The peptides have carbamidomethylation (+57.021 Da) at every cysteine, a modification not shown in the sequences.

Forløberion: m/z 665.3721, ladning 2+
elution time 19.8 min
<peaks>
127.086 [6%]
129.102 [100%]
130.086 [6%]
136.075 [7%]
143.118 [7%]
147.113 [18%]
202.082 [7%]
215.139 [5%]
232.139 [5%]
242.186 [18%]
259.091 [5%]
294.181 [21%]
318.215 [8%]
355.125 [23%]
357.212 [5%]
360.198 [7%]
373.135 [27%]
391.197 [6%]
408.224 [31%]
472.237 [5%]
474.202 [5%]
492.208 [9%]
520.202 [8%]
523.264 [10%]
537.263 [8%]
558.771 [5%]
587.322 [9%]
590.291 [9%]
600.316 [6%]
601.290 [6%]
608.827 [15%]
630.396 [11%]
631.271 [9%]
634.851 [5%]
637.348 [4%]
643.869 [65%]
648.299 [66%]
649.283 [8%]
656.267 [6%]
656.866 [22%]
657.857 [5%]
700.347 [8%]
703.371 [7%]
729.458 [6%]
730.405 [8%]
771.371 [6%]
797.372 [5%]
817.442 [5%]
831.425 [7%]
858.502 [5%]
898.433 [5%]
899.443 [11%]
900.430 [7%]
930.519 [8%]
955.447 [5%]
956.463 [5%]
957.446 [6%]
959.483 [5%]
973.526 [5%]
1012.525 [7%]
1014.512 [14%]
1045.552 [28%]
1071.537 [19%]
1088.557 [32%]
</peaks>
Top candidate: LKDDEVAQLK[Carbamyl]K - fairly confident
Mods: carbamylation on K10
Monoisotopic mass: 1328.7300 Da
Mass error: -0.3 ppm
Share of listed intensity explained: 35%
Source protein: L-lactate dehydrogenase B chain (LDHB, P07195)
Order not fixed by the main ion series: A7-Q8
Explained peaks:
129.102,y1-H2O
130.086,y1-NH3
147.113,y1
242.186,b2
318.215,y2
357.212,b3
472.237,b4
600.316,y10-NH3++
608.827,y10++
630.396,y5
700.347,b6
729.458,y6
858.502,y7
899.443,b8
973.526,y8
1012.525,b9
1071.537,y9-NH3
1088.557,y9

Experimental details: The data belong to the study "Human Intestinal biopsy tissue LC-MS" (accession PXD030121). Sample source (organism): Homo sapiens. Proteomic analysis of colon biopsy tissue from ulcerative colitis patients, comparing responders and non-responders to infliximab, and severe versus mild disease without infliximab history. The aim is to identify candidate drug targets and predictors of non-response to infliximab. Sample conditions: material: colon biopsy tissue; clinical group: severe ulcerative colitis; treatment: none (no infliximab history). The sample was digested using trypsin. Spectra were acquired by HCD fragmentation; the instrument was Orbitrap Exploris 480.